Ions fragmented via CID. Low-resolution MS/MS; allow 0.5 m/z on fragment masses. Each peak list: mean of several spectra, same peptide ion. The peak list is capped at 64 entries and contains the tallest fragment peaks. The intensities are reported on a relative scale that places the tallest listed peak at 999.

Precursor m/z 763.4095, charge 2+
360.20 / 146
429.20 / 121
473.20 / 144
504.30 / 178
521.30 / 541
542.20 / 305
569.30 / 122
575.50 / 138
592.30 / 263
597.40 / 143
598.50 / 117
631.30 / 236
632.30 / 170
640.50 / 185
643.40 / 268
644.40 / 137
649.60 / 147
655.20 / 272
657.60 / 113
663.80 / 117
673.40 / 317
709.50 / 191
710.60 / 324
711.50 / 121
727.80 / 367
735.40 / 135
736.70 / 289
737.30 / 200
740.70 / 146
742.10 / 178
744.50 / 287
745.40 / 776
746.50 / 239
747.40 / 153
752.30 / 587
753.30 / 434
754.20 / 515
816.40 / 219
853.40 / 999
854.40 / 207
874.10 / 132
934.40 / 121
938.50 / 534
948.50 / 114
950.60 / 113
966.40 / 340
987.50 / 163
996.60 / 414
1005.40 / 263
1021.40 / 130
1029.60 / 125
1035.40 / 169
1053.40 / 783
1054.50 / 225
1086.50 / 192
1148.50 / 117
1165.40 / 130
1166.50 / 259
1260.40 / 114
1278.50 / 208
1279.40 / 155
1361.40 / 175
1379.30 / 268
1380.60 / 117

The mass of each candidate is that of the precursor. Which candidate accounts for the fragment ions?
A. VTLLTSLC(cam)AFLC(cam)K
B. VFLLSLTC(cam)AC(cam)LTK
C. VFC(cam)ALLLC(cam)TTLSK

B, which is VFLLSLTC(cam)AC(cam)LTK. Matches (b and y ions) = 2 for A, 16 for B and 4 for C.

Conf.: 99%
Ions assigned:
- 853.40: y7
- 1053.40: y9
- 752.30: y6
- 521.30: y4
- 754.20: precursor-H2O++
- 966.40: y8
- 673.40: b6
- 542.20: b5-H2O
- 592.30: y5
- 1005.40: b9
- 1166.50: y10
- 1054.50: y9 isotope
- 1278.50: b11
- 854.40: y7 isotope
- 640.50: y11++
- 1035.40: y9-H2O
- 987.50: b9-H2O
- 1279.40: b11 isotope
- 360.20: b3
- 473.20: b4
- 1165.40: b10
- 934.40: b8